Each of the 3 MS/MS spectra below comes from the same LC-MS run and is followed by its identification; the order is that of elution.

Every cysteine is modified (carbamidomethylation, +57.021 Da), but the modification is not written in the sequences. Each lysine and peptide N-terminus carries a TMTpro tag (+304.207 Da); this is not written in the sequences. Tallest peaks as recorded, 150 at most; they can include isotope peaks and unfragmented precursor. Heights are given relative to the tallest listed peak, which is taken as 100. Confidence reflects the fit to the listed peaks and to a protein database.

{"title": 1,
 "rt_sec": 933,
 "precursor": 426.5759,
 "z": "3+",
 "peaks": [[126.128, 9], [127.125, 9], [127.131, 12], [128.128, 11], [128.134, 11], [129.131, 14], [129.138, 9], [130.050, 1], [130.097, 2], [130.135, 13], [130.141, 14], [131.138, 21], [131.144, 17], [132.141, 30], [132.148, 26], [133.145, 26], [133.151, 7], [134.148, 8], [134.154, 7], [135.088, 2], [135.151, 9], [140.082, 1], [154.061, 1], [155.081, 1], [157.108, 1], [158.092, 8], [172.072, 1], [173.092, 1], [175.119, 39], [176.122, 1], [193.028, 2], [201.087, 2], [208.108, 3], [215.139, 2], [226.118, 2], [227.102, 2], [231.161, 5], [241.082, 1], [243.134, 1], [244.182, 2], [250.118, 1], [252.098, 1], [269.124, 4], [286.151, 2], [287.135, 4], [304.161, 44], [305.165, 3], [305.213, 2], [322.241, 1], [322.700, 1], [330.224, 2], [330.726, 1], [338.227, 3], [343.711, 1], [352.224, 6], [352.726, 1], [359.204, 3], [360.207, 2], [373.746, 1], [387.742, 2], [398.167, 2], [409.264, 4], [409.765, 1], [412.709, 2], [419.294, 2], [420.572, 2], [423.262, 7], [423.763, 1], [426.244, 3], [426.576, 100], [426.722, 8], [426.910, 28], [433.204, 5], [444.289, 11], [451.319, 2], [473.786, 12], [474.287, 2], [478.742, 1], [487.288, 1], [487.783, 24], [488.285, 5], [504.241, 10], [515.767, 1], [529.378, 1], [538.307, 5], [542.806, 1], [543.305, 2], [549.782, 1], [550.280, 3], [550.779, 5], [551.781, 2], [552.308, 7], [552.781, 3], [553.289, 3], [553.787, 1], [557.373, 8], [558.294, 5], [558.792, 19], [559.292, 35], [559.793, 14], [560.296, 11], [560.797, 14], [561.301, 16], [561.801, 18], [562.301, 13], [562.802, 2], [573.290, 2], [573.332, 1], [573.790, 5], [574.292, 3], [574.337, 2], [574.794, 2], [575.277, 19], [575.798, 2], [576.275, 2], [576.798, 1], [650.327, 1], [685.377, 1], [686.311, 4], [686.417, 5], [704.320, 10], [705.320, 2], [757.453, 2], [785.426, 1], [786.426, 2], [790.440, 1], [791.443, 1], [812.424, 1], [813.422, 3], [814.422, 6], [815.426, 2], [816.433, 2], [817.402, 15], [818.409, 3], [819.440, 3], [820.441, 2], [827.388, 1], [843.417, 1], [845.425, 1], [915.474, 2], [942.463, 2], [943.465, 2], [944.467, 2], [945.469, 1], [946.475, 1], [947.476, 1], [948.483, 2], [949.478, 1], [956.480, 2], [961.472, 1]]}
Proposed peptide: RLEAAEER (almost certain)
Intensity explained: 65% | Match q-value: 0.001
Annotated peaks:
mz,ion
126.128,reporter ion
127.125,reporter ion
127.131,reporter ion
128.128,reporter ion
128.134,reporter ion
129.131,reporter ion
129.138,reporter ion
130.135,reporter ion
130.141,reporter ion
131.138,reporter ion
131.144,reporter ion
132.141,reporter ion
132.148,reporter ion
133.145,reporter ion
133.151,reporter ion
134.148,reporter ion
134.154,reporter ion
135.151,reporter ion
157.108,y1-H2O
158.092,y1-NH3
173.092,int EA-CO
175.119,y1
176.122,y1 isotope
201.087,int EA
215.139,int LE-CO
231.161,b1++
243.134,int LE
286.151,y2-H2O
287.135,y2-NH3
304.161,y2
305.165,y2 isotope
305.213,cleaved tag
343.711,b3-NH3++
352.224,b3++
352.726,b3++ isotope
387.742,b4++
420.572,parent-H2O+++
423.262,b5++
423.763,b5++ isotope
426.576,parent+++
426.910,parent+++ isotope
433.204,y3
487.783,b6++
488.285,b6++ isotope
504.241,y4
552.308,b7++
557.373,b2-NH3
575.277,y5
576.275,y5 isotope
686.311,y6-H2O
686.417,b3-NH3
704.320,y6
705.320,y6 isotope
757.453,b4-NH3
817.402,y7
818.409,y7 isotope

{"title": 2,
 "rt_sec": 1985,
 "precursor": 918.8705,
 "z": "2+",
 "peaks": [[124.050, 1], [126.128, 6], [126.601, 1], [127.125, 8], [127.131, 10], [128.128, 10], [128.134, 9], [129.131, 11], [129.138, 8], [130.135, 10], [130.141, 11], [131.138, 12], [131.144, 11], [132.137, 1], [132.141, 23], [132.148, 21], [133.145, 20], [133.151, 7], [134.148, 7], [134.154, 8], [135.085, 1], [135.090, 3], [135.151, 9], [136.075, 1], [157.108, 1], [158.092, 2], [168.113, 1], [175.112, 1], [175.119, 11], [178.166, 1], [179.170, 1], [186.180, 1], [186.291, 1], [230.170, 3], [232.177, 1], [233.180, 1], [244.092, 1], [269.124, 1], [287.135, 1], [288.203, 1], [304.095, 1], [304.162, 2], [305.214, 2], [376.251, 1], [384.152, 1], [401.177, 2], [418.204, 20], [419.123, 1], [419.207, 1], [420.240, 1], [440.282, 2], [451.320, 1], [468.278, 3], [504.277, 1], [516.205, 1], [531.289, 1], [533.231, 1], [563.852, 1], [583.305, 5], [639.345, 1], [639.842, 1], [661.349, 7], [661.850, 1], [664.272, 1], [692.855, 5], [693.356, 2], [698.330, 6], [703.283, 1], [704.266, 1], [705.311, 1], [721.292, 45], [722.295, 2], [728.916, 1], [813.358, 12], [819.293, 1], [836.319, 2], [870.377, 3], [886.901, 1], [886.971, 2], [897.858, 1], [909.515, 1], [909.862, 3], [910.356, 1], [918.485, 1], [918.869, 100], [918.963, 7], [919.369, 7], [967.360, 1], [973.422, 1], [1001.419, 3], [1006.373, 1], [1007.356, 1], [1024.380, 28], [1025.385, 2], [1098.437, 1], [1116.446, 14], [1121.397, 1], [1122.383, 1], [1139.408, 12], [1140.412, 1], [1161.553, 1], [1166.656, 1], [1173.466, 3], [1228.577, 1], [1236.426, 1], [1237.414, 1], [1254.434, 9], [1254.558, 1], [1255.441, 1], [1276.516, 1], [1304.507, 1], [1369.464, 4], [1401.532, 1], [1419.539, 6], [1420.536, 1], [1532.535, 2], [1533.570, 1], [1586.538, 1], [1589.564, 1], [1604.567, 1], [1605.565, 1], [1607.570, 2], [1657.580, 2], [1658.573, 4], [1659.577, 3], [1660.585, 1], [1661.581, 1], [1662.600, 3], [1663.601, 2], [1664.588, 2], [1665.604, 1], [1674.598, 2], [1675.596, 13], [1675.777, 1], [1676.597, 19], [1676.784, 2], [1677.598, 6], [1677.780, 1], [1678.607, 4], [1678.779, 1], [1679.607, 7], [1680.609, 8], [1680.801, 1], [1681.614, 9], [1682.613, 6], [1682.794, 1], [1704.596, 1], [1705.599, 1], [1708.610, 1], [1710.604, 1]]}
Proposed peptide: YDDDGMDGMDNER (almost certain)
Intensity explained: 77% | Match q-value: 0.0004
Annotated peaks:
mz,ion
126.128,reporter ion
127.125,reporter ion
127.131,reporter ion
128.128,reporter ion
128.134,reporter ion
129.131,reporter ion
129.138,reporter ion
130.135,reporter ion
130.141,reporter ion
131.138,reporter ion
131.144,reporter ion
132.137,reporter ion
132.141,reporter ion
132.148,reporter ion
133.145,reporter ion
133.151,reporter ion
134.148,reporter ion
134.154,reporter ion
135.151,reporter ion
136.075,imm. Y
157.108,y1-H2O
158.092,y1-NH3
175.119,y1
244.092,int NE
287.135,y2-NH3
304.095,int DGM
304.162,y2
305.214,cleaved tag
401.177,y3-NH3
418.204,y3
419.123,int DDGM
419.207,y3 isotope
440.282,a1
468.278,b1
516.205,y4-NH3
533.231,y4
583.305,b2
664.272,y5
698.330,b3
703.283,y6-H2O
704.266,y6-NH3
721.292,y6
722.295,y6 isotope
813.358,b4
819.293,y7-NH3
836.319,y7
870.377,b5
909.862,parent-H2O++
910.356,parent-H2O++ isotope
918.869,parent++
919.369,parent++ isotope
967.360,y8
973.422,a6
1001.419,b6
1006.373,y9-H2O
1007.356,y9-NH3
1024.380,y9
1025.385,y9 isotope
1098.437,b7-H2O
1116.446,b7
1121.397,y10-H2O
1122.383,y10-NH3
1139.408,y10
1140.412,y10 isotope
1173.466,b8
1236.426,y11-H2O
1237.414,y11-NH3
1254.434,y11
1255.441,y11 isotope
1276.516,a9
1304.507,b9
1369.464,y12
1401.532,b10-H2O
1419.539,b10
1420.536,b10 isotope
1533.570,b11

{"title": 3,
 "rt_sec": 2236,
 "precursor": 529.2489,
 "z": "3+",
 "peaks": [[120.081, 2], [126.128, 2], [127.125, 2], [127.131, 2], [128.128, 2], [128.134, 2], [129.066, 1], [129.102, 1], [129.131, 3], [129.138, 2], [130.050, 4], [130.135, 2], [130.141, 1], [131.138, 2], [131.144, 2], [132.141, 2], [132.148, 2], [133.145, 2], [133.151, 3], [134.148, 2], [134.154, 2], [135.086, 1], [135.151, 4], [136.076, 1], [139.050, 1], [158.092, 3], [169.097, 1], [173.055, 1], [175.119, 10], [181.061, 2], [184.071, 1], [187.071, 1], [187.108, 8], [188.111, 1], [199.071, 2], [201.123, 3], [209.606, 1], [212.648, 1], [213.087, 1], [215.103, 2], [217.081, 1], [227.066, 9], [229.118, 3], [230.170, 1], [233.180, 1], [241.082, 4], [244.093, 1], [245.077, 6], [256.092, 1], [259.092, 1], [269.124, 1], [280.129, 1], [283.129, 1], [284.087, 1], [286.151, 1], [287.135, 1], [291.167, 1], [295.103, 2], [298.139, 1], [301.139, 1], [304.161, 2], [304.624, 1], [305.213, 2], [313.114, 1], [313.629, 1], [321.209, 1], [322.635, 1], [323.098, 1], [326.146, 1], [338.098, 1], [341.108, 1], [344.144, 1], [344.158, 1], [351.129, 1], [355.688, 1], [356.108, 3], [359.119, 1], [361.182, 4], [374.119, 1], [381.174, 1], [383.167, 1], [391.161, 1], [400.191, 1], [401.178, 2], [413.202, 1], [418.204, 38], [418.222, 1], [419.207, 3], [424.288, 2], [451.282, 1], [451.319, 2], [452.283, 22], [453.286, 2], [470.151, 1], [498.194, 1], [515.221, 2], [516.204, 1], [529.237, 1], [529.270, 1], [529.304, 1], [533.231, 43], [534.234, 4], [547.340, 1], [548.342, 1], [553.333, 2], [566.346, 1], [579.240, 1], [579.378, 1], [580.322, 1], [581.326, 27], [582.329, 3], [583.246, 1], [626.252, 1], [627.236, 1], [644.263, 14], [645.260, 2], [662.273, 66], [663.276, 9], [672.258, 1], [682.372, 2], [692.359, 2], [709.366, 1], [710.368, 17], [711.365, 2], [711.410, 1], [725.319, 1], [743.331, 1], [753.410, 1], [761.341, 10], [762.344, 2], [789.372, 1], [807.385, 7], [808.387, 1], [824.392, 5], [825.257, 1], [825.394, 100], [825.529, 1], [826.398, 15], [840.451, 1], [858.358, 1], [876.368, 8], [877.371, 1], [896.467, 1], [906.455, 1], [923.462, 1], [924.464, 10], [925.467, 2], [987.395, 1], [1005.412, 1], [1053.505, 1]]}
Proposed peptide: FEEDVEDGGER (almost certain)
Intensity explained: 90% | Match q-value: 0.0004
Annotated peaks:
mz,ion
120.081,imm. F
126.128,reporter ion
127.125,reporter ion
127.131,reporter ion
128.128,reporter ion
128.134,reporter ion
129.131,reporter ion
129.138,reporter ion
130.135,reporter ion
130.141,reporter ion
131.138,reporter ion
131.144,reporter ion
132.141,reporter ion
132.148,reporter ion
133.145,reporter ion
133.151,reporter ion
134.148,reporter ion
134.154,reporter ion
135.151,reporter ion
158.092,y1-NH3
173.055,int DG
175.119,y1
187.071,int GE
187.108,int DV-CO
188.111,int DV-CO isotope
201.123,int VE-CO
209.606,y4++
215.103,int DV
217.081,int ED-CO
227.066,int ED-H2O
229.118,int VE
241.082,int EE-H2O
244.093,int GGE
245.077,int ED
259.092,int EE
286.151,y2-H2O
287.135,y2-NH3
304.161,y2
305.213,cleaved tag
322.635,y6-H2O++
344.144,int EDV
344.158,y3-NH3
356.108,int EED-H2O
359.119,int EDGG
361.182,y3
374.119,int EED
381.174,y7++
400.191,y4-H2O
401.178,y4-NH3
418.204,y4
419.207,y4 isotope
424.288,a1
452.283,b1
453.286,b1 isotope
515.221,y5-H2O
516.204,y5-NH3
533.231,y5
534.234,y5 isotope
553.333,a2
581.326,b2
582.329,b2 isotope
644.263,y6-H2O
645.260,y6-H2O isotope
662.273,y6
663.276,y6 isotope
682.372,a3
692.359,b3-H2O
710.368,b3
711.365,b3 isotope
743.331,y7-H2O
761.341,y7
762.344,y7 isotope
807.385,b4-H2O
808.387,b4-H2O isotope
825.394,b4
826.398,b4 isotope
858.358,y8-H2O
876.368,y8
877.371,y8 isotope
896.467,a5
906.455,b5-H2O
924.464,b5
925.467,b5 isotope
987.395,y9-H2O
1005.412,y9
1053.505,b6

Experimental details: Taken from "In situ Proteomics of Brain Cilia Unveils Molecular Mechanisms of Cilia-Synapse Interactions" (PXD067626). The sample is from Mus musculus. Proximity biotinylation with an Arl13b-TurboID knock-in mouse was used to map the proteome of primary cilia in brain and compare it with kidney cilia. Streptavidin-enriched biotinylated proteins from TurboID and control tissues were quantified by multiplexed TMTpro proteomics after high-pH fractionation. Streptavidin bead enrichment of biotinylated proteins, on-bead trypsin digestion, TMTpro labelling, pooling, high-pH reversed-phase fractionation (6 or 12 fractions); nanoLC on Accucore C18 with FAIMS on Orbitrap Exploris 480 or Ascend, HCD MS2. Recorded for this sample: extract: streptavidin-enriched biotinylated proteins; fraction: fraction 1. For digestion, trypsin was used. Fragmentation by HCD.